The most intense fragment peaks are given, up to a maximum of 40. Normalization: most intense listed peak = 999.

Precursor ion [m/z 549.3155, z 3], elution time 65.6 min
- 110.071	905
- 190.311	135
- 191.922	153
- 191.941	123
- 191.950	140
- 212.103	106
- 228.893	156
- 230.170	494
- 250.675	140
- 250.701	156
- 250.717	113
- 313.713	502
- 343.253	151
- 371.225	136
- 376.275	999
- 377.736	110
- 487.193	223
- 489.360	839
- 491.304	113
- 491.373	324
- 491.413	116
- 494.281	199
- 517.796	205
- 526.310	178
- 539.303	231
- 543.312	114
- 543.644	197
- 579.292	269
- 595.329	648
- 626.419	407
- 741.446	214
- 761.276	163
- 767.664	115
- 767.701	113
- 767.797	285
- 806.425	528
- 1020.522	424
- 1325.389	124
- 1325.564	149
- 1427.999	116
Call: [TMT6plex]-TYTPNVDHIK[TMT6plex] (very high)
Modified residues: a TMT 6/10/11-plex tag on the N-terminus and a TMT 6/10/11-plex tag on K10
Elemental formula: C69[13C]8H122N16[15N]2O21
Bonds covered: 7 of 9
Measured neutral mass: 1644.925 Da
Fragment annotation: 110.07 -> immonium H, 212.10 -> internal PN, 230.17 -> cleaved tag, 313.71 -> y3 2+, 371.23 -> y4 2+, 376.28 -> y1, 489.36 -> y2, 494.28 -> b2, 517.80 -> y7-NH3 2+, 526.31 -> y7 2+, 543.31 -> prec-H2O 3+, 543.64 -> prec-NH3 3+, 579.29 -> b8 2+, 595.33 -> b3, 626.42 -> y3, 741.45 -> y4, 806.43 -> b5, 1020.52 -> b7

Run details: Source organism: Lacticaseibacillus rhamnosus. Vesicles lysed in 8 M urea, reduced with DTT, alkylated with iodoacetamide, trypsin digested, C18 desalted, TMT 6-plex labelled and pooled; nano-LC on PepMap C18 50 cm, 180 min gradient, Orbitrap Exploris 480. Sample conditions: strain: BS-Pro-8 (KCTC 15876BP); material: bacterial vesicles (extracellular vesicles and cell-derived vesicles, pooled); method: TMT 6-plex, nano-LC C18, Orbitrap Exploris 480; tmt channels: extracellular vesicles and cell-derived vesicles. The proteins had been digested by trypsin. Fragmentation used: HCD.